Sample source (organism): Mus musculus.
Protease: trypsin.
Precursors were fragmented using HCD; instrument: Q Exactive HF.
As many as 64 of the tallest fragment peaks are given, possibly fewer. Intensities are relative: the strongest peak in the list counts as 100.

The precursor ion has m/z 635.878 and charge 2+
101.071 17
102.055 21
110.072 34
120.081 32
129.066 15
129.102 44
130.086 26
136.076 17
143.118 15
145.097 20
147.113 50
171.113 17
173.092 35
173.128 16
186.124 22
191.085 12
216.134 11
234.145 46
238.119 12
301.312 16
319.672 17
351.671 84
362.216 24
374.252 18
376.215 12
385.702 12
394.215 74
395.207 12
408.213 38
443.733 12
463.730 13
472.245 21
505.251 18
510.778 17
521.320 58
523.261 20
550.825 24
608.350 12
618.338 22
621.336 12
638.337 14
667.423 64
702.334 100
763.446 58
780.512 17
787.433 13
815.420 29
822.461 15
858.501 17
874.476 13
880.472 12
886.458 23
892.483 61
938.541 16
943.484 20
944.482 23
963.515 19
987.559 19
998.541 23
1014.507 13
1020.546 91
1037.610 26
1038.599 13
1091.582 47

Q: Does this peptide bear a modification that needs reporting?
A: No, none.

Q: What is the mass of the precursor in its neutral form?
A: M = (m/z − 1.00728) × 2 = 1269.741 Da.

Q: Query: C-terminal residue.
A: The residue is lysine (K).

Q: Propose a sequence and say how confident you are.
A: GLLEAGRQLVSK
Confidence: very high, 99%
Alternatives: n/a

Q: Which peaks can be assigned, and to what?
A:
147.113	y1
234.145	y2
987.559	y9
550.825	y10 2+
171.113	b2
938.541	b9
1037.610	b10
129.102	y1-H2O
130.086	y1-NH3
216.134	y2-H2O
143.118	a2
101.071	immonium Q
102.055	immonium E

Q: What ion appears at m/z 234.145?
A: You are looking at y2 at m/z 234.145, which corresponds to the last 2 residues (SK), charge 1+.

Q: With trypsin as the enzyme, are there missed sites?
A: 1 found, after R7.